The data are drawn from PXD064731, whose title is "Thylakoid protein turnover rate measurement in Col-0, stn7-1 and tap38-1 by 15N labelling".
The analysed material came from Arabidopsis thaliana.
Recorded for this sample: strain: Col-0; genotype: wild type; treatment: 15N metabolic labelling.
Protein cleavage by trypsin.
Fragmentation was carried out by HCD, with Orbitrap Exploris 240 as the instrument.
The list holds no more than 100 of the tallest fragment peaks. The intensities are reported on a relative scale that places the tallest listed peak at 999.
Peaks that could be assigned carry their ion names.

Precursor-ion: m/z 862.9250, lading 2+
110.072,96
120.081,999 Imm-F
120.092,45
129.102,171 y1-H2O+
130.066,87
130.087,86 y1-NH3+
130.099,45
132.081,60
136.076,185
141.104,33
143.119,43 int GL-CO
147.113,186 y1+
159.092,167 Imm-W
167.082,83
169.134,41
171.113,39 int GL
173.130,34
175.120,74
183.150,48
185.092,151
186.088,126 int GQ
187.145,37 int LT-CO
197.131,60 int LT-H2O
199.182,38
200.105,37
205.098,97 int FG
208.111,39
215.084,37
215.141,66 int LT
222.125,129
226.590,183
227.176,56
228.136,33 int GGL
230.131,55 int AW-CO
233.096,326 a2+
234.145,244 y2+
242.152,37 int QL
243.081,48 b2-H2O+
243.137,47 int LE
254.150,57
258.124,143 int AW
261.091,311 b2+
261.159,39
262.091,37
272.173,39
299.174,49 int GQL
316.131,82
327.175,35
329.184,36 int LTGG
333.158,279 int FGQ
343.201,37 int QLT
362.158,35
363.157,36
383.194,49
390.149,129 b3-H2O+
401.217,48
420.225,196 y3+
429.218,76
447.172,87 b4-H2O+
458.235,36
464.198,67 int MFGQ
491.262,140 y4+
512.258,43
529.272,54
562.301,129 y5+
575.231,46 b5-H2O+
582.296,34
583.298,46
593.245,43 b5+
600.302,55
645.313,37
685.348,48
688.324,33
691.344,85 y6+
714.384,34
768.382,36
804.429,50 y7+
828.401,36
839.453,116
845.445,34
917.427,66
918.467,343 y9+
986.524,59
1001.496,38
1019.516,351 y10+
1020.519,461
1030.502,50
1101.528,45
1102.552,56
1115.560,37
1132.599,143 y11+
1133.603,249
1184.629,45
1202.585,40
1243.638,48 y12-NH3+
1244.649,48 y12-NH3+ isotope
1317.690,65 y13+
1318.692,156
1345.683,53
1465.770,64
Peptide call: EMFGQLTGGLEAAWSK
Posterior probability: 0.99
Modifications: none
Formula: C77H117N19O24S
Theoretical neutral mass: 1723.8240 Da
Precursor mass error: +6.7 ppm
Bond coverage: 12 of 15
Neutral mass: 1723.835 Da
Cleavage: one end was not made by the enzyme
Order not fixed by the main ion series: E1-M2, G4-Q5